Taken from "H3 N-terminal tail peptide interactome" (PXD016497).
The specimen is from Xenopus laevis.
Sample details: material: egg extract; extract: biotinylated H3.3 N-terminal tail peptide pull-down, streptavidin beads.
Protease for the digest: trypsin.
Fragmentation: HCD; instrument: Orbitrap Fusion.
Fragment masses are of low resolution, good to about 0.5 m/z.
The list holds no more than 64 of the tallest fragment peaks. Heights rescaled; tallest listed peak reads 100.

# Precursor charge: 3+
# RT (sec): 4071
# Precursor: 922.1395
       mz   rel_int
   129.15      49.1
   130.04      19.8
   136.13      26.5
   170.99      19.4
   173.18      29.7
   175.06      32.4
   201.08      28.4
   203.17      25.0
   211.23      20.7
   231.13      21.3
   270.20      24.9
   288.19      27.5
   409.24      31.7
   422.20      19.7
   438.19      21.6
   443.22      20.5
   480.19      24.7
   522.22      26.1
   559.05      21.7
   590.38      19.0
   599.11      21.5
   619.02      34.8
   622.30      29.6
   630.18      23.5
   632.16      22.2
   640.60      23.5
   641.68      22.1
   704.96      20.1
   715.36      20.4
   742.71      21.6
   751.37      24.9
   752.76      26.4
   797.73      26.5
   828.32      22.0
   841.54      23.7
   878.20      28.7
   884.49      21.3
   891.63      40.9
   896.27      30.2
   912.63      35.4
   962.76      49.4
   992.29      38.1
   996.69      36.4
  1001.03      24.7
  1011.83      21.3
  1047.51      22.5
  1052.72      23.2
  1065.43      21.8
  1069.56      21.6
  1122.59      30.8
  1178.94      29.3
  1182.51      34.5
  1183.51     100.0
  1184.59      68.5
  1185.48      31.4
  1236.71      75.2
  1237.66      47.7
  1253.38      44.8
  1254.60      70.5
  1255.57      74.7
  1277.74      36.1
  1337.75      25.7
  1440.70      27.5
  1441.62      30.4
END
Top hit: LPPTLPSSASGGNTFTPFTVSDESVKK, very high, 99%
PTMs: none; Precursor mass error: -0.0 ppm; Share of listed intensity explained: 30%; Bonds covered: 11 of 26; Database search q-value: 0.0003; Stretches of unproven order: P3-T4, P6-G12, N13-F15, P17-F18, V20-D22, S24-K27
Ions assigned:
- y(1)-H2O, 129.15
- b(2), 211.23
- y(4)++, 231.13
- b(4), 409.24
- y(4)-H2O, 443.22
- b(5), 522.22
- y(5), 590.38
- y(11)++, 619.02
- y(15)-H2O++, 841.54
- y(26)+++, 884.49
- y(8), 891.63
- y(9), 992.29
- b(12)-H2O, 1047.51
- b(12), 1065.43
- y(23)++, 1178.94
- y(11), 1236.71
- y(11) iso1, 1237.66
- y(25)++, 1277.74
- y(12), 1337.75